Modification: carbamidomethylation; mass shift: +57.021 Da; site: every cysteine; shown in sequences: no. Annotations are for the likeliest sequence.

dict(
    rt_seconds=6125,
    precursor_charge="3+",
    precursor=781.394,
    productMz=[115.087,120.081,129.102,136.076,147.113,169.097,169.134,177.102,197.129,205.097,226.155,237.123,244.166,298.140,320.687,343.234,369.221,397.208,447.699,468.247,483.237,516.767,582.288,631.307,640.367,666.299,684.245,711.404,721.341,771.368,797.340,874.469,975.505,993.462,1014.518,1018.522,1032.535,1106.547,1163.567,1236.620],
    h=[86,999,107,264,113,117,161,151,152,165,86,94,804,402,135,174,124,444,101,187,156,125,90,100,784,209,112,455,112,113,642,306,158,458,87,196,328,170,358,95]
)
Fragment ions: 147.113 (y1 +K); 244.166 (y2 +P); 343.234 (y3 +V); 640.367 (y6 +PAE); 320.687 (y6^2); 711.404 (y7 +A); 874.469 (y8 +Y); 1032.535 (y10 +GT); 516.767 (y10^2); 1236.620 (y12 +GF); 666.299 (b6); 797.340 (b7 +M); 447.699 (b8^2 +P); 993.462 (b9 +V); 1106.547 (b10 +L); 1163.567 (b11 +G); 582.288 (b11^2); 129.102 (y1-H2O); 226.155 (y2-H2O); 1014.518 (y10-H2O); 169.097 (int. AP); 169.134 (int. PV-CO); 177.102 (int. GF-CO); 197.129 (int. PV); 205.097 (int. GF); 298.140 (int. PAE); 397.208 (int. PAEV); 120.081 (imm F); 136.076 (imm Y)
Plausible peptides:
  LND(-18.01)GHFMPVLGFGTYAPAEVPK - 80%

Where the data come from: Species listed for the study: Homo sapiens and Mus musculus. Recorded for this sample: material: pancreatic islets. The protease here was trypsin. For these measurements the instrument was Q Exactive and fragmentation was done by HCD.